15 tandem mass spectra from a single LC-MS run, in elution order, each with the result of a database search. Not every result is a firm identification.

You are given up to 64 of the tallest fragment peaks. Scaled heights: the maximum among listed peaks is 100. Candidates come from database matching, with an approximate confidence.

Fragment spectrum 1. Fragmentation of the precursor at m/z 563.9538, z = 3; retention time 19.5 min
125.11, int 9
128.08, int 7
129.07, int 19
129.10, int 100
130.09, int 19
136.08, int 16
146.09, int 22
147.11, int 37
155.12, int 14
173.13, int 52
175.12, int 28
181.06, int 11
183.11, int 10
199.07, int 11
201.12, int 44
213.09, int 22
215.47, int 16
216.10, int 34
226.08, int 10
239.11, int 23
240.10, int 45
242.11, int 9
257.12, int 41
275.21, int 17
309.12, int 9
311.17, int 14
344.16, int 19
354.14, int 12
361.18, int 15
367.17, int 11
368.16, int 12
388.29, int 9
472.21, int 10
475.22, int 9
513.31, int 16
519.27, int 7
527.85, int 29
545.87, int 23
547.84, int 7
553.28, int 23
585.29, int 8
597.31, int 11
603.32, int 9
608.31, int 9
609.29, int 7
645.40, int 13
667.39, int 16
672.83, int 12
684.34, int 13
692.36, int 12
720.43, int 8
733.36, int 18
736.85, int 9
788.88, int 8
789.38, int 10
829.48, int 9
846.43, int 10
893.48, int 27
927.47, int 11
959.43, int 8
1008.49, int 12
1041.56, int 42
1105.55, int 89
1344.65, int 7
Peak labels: y1-H2O (129.10), y1-NH3 (130.09), y1 (147.11), a2 (173.13), b2-H2O (183.11), b2 (201.12), y2 (275.21), b3-H2O (311.17), internal-SQQ (344.16), y3 (388.29), internal-SQQQ (472.21), y9++ (553.28), b5 (585.29), y10-H2O++ (608.31), y11-NH3++ (672.83), y12-NH3++ (736.85), y13++ (788.88), y13++ M+1 (789.38), y8 (1008.49), y9-CH4SO (1041.56), y9 (1105.55), y11-NH3 (1344.65)
ID: LSQQQPETM[Oxidation]DQLKK
Match probability: 0.95
Theoretical neutral mass: 1688.8403 Da; Precursor error: -0.5 ppm; Source protein: Clathrin/coatomer adaptor adaptin-like N-terminal domain-containing protein (PANT1444_LOCUS635, A0A7S0H914)

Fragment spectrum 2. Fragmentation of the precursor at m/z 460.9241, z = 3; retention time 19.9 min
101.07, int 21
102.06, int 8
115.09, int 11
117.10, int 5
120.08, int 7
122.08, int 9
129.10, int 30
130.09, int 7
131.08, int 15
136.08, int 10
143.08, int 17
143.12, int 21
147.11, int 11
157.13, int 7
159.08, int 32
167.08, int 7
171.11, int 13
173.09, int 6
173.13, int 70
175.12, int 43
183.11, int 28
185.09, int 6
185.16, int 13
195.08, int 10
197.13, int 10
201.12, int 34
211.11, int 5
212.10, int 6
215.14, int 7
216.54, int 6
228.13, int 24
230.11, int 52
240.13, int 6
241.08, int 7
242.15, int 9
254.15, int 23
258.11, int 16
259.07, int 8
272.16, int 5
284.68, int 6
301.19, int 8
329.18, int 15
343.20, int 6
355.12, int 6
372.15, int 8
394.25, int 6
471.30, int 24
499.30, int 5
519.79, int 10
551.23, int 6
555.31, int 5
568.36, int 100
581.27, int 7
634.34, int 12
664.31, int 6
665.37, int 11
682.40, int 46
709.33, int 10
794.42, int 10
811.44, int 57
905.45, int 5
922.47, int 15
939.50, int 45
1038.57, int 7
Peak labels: Y immonium (136.08), a2 (157.13), y1 (175.12), b3-H2O (254.15), b3 (272.16), b4 (343.20), a5 (471.30), b5 (499.30), y9++ (519.79), y10++ (555.31), y12++ (634.34), y7 (811.44), y9 (1038.57)
ID: LASARALTYSTAR
Match probability: 0.35
Other possibilities: other 0.65

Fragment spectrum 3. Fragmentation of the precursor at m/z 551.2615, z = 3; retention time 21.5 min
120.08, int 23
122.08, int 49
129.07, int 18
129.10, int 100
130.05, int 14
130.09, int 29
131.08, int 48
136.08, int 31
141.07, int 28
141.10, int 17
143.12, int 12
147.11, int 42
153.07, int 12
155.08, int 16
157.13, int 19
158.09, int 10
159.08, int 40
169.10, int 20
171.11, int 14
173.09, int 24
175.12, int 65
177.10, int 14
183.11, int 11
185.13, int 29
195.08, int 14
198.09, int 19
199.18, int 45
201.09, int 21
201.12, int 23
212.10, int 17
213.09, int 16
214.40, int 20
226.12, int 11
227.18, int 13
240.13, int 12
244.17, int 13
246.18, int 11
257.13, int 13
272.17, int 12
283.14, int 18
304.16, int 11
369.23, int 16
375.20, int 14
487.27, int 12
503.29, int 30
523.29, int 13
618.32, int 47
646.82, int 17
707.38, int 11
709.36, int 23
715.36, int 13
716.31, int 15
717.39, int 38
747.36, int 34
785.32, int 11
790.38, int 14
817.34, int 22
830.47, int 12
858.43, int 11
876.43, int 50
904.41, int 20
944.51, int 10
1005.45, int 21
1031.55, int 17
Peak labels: no ion series assigned
ID: unassigned

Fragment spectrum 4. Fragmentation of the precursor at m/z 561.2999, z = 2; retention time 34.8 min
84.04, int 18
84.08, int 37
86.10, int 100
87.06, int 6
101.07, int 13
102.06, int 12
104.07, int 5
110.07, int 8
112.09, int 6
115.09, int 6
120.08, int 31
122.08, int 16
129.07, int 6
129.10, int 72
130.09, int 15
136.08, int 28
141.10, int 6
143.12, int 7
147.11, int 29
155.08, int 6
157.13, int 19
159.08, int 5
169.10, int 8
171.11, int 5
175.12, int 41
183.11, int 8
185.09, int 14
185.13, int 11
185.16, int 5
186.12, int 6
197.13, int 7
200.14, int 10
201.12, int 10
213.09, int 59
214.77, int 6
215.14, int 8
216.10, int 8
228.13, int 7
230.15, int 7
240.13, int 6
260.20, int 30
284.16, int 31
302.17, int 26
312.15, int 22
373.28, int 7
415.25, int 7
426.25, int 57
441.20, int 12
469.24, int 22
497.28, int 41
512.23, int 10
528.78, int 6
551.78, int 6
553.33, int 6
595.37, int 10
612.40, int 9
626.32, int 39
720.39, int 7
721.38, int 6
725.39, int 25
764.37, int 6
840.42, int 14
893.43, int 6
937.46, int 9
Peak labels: E-H2O immonium (84.04), L/I immonium (86.10), E immonium (102.06), R-NH3 immonium (112.09), a2 (157.13), y1 (175.12), b2 (185.13), internal-PDV (312.15), y4 (426.25), internal-PDVE (441.20), y9++ (469.24), y5 (497.28), internal-PDVEA (512.23), y6 (626.32), y7 (725.39), y8 (840.42), y9 (937.46)
ID: LAPDVEAPPGR
Match probability: 0.98
Theoretical neutral mass: 1120.5877 Da; Precursor error: -2.2 ppm; Source protein: Methionyl-tRNA formyltransferase (PANT1444_LOCUS11335, A0A7S0EQS5)

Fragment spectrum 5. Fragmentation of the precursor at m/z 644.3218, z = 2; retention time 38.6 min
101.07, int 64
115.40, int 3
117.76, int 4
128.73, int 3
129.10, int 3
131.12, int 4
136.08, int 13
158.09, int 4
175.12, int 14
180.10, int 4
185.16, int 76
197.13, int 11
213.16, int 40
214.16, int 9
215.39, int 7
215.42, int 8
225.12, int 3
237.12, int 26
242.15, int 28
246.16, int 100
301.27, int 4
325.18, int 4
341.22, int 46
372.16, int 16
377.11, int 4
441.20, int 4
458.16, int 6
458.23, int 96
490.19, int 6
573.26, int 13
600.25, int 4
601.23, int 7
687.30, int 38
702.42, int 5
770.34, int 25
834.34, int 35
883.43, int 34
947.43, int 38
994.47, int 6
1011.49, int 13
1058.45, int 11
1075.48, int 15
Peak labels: no ion series assigned
ID: no peptide assigned

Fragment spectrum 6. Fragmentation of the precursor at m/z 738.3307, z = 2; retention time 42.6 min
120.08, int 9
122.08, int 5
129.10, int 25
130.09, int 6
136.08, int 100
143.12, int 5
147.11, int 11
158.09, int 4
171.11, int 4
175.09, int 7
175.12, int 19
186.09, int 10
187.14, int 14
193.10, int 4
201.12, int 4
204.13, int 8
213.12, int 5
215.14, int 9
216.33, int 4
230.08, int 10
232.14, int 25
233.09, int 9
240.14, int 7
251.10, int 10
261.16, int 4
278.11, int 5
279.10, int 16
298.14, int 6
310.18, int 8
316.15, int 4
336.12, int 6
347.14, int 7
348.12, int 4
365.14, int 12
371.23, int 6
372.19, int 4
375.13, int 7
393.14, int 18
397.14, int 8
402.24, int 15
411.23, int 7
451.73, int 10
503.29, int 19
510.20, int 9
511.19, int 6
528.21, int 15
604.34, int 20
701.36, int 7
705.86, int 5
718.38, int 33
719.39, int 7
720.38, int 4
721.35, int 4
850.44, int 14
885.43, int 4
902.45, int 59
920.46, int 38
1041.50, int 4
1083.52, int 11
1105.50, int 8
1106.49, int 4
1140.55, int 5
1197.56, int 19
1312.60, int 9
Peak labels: no ion series assigned
ID: unknown

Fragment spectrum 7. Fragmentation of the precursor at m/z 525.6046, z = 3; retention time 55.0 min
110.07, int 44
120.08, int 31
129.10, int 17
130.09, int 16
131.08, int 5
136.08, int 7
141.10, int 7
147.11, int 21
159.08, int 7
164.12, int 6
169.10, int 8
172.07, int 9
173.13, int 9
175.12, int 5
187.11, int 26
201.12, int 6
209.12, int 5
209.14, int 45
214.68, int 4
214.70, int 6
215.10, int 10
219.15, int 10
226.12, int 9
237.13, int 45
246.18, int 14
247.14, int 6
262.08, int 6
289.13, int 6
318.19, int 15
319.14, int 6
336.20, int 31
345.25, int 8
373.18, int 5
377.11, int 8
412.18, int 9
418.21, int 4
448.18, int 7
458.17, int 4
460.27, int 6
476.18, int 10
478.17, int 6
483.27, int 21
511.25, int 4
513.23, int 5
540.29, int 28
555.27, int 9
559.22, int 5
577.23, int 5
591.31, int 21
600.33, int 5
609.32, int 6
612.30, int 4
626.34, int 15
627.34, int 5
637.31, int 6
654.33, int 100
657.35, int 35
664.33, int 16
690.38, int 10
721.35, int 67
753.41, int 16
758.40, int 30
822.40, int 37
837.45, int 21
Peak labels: no ion series assigned
ID: no peptide assigned

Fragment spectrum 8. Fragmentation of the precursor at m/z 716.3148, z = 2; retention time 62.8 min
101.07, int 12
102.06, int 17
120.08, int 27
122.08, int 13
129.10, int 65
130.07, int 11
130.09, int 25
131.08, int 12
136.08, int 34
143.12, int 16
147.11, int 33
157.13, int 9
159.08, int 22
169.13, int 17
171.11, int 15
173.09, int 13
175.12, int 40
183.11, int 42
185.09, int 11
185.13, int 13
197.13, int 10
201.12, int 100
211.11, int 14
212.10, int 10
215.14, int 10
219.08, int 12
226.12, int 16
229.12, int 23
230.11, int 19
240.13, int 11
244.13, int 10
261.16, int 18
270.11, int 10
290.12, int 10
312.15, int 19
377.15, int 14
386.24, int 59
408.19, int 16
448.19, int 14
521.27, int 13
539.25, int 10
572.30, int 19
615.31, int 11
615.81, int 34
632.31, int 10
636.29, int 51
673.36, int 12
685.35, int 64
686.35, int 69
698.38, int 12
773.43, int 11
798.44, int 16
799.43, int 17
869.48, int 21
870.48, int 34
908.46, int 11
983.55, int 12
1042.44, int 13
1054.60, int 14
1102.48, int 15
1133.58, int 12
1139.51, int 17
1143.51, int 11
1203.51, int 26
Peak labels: no ion series assigned
ID: no reliable match

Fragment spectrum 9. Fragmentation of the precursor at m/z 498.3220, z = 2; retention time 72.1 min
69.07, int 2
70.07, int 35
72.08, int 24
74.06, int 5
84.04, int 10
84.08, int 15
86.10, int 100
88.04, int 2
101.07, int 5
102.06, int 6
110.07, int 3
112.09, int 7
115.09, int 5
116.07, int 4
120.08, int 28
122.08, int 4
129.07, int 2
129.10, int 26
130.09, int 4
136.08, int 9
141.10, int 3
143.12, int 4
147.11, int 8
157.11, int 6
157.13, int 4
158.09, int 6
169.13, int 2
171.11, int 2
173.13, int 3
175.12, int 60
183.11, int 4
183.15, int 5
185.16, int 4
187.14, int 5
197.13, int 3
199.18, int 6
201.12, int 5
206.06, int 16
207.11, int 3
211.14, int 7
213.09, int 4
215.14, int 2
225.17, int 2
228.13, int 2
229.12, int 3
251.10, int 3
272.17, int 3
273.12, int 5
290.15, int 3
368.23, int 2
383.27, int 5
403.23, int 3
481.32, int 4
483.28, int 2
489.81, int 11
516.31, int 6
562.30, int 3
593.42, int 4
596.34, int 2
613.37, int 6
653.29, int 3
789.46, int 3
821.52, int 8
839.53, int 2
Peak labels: no ion series assigned
ID: no reliable match

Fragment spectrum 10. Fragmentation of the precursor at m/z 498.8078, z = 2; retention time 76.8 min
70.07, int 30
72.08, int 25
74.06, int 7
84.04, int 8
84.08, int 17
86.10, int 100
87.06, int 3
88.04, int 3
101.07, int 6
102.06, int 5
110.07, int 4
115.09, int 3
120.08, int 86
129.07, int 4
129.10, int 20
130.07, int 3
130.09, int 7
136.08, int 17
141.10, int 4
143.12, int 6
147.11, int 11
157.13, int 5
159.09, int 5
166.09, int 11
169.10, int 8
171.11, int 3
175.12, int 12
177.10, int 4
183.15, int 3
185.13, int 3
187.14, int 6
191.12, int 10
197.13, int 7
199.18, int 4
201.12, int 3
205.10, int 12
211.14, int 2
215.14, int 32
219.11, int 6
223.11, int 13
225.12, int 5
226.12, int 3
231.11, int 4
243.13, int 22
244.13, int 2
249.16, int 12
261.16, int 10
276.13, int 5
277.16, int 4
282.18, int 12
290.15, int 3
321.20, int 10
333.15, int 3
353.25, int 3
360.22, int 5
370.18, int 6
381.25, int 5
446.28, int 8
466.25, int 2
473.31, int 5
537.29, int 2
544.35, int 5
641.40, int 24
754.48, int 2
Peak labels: P immonium (70.07), V immonium (72.08), E-H2O immonium (84.04), K-NH3 immonium (84.08), L/I immonium (86.10), N immonium (87.06), a1 (102.06), y1-H2O (129.10), y1-NH3 (130.09), internal-PA-CO (141.10), y1 (147.11), internal-AL-CO (157.13), internal-PA (169.10), internal-LP-CO (183.15), internal-AL (185.13), internal-LP (211.14), a2 (215.14), b2-H2O (225.12), b2 (243.13), y2 (261.16), internal-LPA (282.18), y6++ (321.20), y3 (360.22), internal-PALV (381.25), y4 (473.31), y5 (544.35), y6 (641.40), y7 (754.48)
ID: ELLPALVNK
Match probability: 0.99
Theoretical neutral mass: 995.6015 Da; Precursor error: -0.5 ppm; Source protein: CCAAT-binding factor domain-containing protein (PANT1444_LOCUS13172, A0A7S0EVM5)

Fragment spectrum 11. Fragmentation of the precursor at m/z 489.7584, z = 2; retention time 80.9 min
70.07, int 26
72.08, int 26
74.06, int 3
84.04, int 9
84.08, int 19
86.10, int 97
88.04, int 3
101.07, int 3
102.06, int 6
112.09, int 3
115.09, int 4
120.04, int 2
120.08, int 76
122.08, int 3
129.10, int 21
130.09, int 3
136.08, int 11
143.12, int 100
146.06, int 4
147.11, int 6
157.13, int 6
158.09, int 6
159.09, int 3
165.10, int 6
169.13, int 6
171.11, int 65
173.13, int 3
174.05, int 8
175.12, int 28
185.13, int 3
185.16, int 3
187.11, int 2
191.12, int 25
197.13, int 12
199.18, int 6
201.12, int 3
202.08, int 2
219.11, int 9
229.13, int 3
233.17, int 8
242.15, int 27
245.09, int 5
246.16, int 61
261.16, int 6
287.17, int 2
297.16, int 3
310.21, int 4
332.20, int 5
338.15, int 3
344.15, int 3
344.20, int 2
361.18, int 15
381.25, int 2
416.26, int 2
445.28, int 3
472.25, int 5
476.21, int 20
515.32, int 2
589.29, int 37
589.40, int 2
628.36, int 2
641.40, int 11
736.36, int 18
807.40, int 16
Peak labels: no ion series assigned
ID: unknown

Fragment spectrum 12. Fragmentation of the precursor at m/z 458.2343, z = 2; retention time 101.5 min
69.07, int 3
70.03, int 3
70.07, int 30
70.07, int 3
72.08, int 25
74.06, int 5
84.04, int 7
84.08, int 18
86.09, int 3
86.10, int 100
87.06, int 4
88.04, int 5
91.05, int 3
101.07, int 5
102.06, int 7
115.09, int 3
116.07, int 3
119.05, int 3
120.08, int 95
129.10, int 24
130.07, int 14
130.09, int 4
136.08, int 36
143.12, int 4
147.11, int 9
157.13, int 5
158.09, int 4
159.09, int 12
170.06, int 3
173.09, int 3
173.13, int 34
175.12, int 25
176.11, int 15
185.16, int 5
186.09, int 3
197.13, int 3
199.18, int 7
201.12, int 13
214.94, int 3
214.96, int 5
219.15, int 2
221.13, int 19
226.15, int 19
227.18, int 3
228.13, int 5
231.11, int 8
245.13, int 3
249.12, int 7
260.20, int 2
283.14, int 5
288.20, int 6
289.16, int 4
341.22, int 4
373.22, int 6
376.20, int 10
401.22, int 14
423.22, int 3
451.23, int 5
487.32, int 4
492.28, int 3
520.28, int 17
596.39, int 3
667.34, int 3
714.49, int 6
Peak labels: no ion series assigned
ID: no peptide assigned

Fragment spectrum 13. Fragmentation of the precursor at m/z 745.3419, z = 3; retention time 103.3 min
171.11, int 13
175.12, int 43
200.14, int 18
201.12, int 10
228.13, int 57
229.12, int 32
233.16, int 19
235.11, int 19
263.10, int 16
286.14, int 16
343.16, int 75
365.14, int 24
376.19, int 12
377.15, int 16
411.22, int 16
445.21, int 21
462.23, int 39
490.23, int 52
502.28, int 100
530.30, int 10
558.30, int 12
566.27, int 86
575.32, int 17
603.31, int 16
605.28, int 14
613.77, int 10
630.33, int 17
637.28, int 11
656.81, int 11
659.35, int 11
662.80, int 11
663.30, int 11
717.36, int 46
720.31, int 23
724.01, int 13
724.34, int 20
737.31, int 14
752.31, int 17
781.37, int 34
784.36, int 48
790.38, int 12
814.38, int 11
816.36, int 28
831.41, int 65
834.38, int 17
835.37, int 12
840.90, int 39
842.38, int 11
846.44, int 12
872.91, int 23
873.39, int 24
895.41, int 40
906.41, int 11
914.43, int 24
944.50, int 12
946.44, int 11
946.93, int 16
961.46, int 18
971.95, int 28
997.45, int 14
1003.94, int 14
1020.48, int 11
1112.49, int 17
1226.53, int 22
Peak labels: no ion series assigned
ID: no confident match

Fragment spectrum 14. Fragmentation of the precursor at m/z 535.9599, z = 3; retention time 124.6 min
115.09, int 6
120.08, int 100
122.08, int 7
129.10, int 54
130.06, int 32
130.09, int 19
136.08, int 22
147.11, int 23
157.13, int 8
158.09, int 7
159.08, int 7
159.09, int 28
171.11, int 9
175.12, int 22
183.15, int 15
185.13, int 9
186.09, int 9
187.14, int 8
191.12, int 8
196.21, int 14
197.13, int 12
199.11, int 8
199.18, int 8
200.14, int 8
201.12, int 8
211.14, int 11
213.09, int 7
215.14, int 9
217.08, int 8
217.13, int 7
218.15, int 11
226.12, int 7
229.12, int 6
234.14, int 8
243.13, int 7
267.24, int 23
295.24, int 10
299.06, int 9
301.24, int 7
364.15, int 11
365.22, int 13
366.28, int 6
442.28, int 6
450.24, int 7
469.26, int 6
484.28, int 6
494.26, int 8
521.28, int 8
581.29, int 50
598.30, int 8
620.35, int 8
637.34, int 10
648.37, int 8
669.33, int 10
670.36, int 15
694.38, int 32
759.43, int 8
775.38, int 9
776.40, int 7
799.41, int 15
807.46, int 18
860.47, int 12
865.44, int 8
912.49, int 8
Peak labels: F immonium (120.08), y1-H2O (129.10), y1-NH3 (130.09), y1 (147.11), W immonium (159.09), y2-H2O (200.14), y2-NH3 (201.12), y2 (218.15), internal-SEF (364.15), y3 (365.22), y4 (494.26), y5 (581.29), b5 (670.36), y6 (694.38), b6 (799.41), y7 (807.46), b7 (912.49)
ID: KLNQWELLSEFAK
Match probability: 0.99
Theoretical neutral mass: 1604.8562 Da; Precursor error: +1.0 ppm; Source protein: Uncharacterized protein (PANT1444_LOCUS17447, A0A7S0NAX1)

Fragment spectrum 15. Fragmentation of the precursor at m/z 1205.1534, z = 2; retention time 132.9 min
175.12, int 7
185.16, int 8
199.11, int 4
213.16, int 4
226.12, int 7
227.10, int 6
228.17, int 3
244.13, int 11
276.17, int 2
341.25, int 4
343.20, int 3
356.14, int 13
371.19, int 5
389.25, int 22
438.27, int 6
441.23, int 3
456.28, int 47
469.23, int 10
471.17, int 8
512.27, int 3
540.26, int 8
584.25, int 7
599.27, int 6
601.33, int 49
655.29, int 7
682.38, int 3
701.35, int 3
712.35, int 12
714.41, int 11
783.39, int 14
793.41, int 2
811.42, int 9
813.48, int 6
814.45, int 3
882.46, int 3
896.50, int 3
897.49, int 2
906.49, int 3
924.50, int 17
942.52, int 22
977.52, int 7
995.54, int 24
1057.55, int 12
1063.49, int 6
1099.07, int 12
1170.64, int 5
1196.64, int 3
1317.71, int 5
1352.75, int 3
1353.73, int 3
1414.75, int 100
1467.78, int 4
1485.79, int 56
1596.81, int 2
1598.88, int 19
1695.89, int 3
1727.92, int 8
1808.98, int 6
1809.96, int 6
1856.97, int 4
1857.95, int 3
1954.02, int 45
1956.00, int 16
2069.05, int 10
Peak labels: no ion series assigned
ID: not identified

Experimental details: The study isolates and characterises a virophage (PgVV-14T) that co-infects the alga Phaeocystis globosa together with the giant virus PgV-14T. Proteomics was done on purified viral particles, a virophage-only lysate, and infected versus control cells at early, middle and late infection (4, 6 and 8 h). Sample details: method: Q Exactive HF. Protease: trypsin. Acquired with HCD fragmentation.